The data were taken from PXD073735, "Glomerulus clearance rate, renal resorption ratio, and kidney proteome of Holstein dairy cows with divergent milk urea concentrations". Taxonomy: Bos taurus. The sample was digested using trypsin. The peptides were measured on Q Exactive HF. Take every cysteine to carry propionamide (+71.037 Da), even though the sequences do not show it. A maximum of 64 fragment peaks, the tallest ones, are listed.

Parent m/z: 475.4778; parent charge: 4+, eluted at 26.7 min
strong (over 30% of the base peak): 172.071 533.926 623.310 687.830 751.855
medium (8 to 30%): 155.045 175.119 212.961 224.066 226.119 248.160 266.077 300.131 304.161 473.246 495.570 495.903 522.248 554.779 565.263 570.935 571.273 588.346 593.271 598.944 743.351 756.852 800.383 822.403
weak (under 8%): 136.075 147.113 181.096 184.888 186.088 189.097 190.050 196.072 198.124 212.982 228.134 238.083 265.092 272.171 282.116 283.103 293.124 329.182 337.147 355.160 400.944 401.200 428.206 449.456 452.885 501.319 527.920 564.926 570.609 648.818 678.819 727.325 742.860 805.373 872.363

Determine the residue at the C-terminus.
Arginine (R).

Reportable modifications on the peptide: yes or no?
No.

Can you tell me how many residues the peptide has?
Residue count: 15.

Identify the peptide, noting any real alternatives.
NGQPQEHYWLRGEER
Estimated confidence: almost certain

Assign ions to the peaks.
136.075 immonium Y | 155.045 b2-NH3 | 172.071 b2 | 175.119 y1 | 186.088 internal-GQ | 198.124 internal-QP-CO | 226.119 internal-QP | 282.116 b3-H2O | 283.103 b3-NH3 | 300.131 b3 | 304.161 y2 | 355.160 internal-PQE | 473.246 y7++ | 533.926 y12+++ | 554.779 y8++ | 623.310 y9++ | 678.819 y10-H2O++ | 687.830 y10++ | 742.860 y11-H2O++ | 743.351 y11-NH3++ | 751.855 y11++ | 800.383 y12++

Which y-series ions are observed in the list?
y1, y2, y7, y8, y9, y10, y11 and y12.

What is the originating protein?
Aminopeptidase N (ANPEP, P79098), residues 591 to 605.

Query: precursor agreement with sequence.
We calculate m/z 475.4778, so the error is +0.1 ppm.